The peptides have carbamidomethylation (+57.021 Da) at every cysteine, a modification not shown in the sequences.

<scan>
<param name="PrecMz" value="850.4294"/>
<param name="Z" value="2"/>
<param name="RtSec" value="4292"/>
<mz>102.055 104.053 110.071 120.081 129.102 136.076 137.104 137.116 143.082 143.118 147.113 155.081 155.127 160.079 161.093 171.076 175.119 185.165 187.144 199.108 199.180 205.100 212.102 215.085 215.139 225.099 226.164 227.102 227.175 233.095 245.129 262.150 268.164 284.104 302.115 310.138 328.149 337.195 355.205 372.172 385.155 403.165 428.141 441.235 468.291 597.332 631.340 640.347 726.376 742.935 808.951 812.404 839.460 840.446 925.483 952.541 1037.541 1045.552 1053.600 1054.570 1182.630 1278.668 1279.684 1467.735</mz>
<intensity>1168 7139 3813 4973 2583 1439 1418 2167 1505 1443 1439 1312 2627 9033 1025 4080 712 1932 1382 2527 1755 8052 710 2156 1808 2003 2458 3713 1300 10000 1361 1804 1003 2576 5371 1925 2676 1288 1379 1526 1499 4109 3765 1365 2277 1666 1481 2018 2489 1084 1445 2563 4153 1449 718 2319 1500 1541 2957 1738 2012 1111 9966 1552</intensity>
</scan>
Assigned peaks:
- y1 +K[+8.0142], 155.13
- y2 +A, 226.16
- y3 +E, 355.21
- y4 +I, 468.29
- y5 +E, 597.33
- y6 +E, 726.38
- y7 +L, 839.46
- y8 +L, 952.54
- y9 +T, 1053.60
- y10 +E, 1182.63
- y11 +P, 1279.68
- y11++, 640.35
- b2 +MT, 233.10
- y1-H2O, 137.12
- y3-H2O, 337.20
- y11-H2O++, 631.34
- b2-H2O, 215.09
- b3-H2O, 302.12
- b4-H2O, 403.17
- a2, 205.10
- internal-TL-CO, 187.14
- internal-TP, 199.11
- internal-LL-CO, 199.18
- internal-TL, 215.14
- internal-PE, 227.10
- internal-LL, 227.18
- internal-TPE-H2O, 310.14
- internal-TPE, 328.15
- internal-PETL, 441.24
- imm E, 102.06
- imm M, 104.05
Peptide: MTSTPETLLEEIEAK[+8.0142] (99%)
PTMs: a heavy SILAC label on K15
Elemental formula: C66[13C]6H122N14[15N]2O28S
Monoisotopic mass: 1698.8477 Da
Precursor mass error: -2.0 ppm
Backbone bonds with an ion: 12 of 14
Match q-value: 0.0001
Source protein: Regulator of nonsense transcripts 3B (UPF3B, Q9BZI7)
Location: 174-188
Protein's organism: Homo sapiens
Precursor neutral mass: 1698.844 Da

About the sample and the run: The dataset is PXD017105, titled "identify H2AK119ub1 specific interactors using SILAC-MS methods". The sample under study is from Homo sapiens. The sample: strain: HEK293T; material: nuclear extract pull-down; extract: mononucleosome pull-down, in-gel digest; bait: H2AK119ub1 mononucleosome and unmodified H2A mononucleosome mixed. The proteins were cleaved with trypsin. Spectra were acquired by HCD fragmentation; the instrument was Q Exactive.